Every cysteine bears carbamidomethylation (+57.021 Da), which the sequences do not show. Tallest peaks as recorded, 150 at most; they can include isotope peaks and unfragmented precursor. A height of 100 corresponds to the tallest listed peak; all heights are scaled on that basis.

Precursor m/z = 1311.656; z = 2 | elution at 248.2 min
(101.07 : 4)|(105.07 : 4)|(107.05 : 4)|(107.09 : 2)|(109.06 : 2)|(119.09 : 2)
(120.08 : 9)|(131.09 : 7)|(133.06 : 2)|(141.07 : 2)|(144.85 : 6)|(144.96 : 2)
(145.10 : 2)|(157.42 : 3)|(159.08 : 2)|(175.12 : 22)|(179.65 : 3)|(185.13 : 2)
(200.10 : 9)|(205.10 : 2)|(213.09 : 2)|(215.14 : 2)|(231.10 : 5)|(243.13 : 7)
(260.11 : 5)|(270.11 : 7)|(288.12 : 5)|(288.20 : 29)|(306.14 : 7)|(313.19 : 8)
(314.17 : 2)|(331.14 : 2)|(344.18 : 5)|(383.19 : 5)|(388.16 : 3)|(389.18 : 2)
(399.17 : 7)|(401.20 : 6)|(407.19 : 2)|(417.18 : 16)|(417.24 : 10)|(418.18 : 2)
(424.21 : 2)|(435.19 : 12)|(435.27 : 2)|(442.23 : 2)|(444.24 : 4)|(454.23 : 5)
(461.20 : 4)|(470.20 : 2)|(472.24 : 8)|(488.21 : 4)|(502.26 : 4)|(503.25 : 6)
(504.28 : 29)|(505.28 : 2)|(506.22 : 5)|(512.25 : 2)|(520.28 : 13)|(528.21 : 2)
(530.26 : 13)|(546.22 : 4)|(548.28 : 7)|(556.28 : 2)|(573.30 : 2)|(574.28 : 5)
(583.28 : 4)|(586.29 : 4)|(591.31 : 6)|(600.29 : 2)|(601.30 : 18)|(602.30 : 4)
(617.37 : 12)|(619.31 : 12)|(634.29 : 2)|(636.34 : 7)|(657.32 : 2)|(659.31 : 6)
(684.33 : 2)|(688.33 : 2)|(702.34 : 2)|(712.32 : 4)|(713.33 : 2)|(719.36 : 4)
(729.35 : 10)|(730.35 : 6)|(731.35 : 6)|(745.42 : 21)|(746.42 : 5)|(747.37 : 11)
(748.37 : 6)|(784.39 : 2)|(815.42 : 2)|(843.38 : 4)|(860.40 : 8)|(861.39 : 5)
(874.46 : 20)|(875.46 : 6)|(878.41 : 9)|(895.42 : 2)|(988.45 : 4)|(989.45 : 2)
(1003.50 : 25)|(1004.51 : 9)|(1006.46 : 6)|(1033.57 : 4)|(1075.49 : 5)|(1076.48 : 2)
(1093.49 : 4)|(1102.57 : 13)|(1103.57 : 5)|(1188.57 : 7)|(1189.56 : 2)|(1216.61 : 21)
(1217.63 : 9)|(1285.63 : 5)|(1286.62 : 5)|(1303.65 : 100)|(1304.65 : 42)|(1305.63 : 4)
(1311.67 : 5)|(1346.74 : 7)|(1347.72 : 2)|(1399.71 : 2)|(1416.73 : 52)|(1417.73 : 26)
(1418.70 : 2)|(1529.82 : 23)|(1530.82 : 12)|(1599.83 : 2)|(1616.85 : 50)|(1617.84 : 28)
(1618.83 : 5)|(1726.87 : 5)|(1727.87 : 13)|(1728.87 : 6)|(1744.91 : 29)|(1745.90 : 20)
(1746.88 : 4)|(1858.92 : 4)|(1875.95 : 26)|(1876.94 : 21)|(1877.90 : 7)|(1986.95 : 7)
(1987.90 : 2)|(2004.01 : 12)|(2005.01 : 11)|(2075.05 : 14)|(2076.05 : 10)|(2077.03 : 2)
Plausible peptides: {"FGTELAQMQSLISNVEEQLSEIR": "near certain, 99%"}
PTMs: none
Chemical formula: C112H184N30O40S
Monoisotopic mass: 2621.3007 Da
Cleavages seen: 21 of 22
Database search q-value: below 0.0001
Measured neutral mass: 2621.297 Da
Ion assignments: 101.07 imm Q, 120.08 imm F, 141.07 internal GT-H2O, 159.08 internal GT, 175.12 y1, 185.13 internal LA, 200.10 internal AQ, 205.10 b2, 213.09 internal TE-H2O, 215.14 internal EL-CO, 231.10 internal TE, 243.13 internal EL, 260.11 internal QM, 270.11 internal GTE-H2O, 288.12 internal GTE, 288.20 y2, 306.14 b3, 313.19 internal LAQ, 314.17 internal ELA, 331.14 internal AQM, 344.18 internal TEL, 388.16 internal QMQ, 401.20 internal GTEL, 407.19 a4, 417.18 b4-H2O, 417.24 y3, 418.18 b4-H2O M+1, 435.19 b4, 504.28 y4, 505.28 y4 M+1, 520.28 a5, 530.26 b5-H2O, 548.28 b5, 591.31 a6, 601.30 b6-H2O, 602.30 b6-H2O M+1, 617.37 y5, 619.31 b6, 729.35 b7-H2O, 730.35 b7-H2O M+1, 745.42 y6, 747.37 b7, 748.37 b7 M+1, 860.40 b8-H2O, 861.39 b8-NH3, 874.46 y7, 878.41 b8, 988.45 b9-H2O, 989.45 b9-H2O M+1, 1003.50 y8, 1004.51 y8 M+1, 1006.46 b9, 1075.49 b10-H2O, 1093.49 b10, 1102.57 y9, 1103.57 y9 M+1, 1188.57 b11-H2O, 1189.56 b11-NH3, 1216.61 y10, 1217.63 y10 M+1, 1285.63 y11-H2O, 1286.62 y11-NH3, 1303.65 y11, 1304.65 y11 M+1, 1399.71 y12-NH3, 1416.73 y12, 1417.73 y12 M+1, 1529.82 y13, 1530.82 y13 M+1, 1599.83 y14-NH3, 1616.85 y14, 1617.84 y14 M+1, 1727.87 y15-NH3, 1728.87 y15-NH3 M+1, 1744.91 y15, 1745.90 y15 M+1, 1858.92 y16-NH3, 1875.95 y16, 1877.90 b17, 2004.01 y17, 2005.01 y17 M+1, 2075.05 y18, 2076.05 y18 M+1

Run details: Source organism: Homo sapiens. The sample: material: tumor tissue; clinical group: adamantinomatous craniopharyngioma. Digested with trypsin. Instrument: Q Exactive Plus (fragmentation by HCD).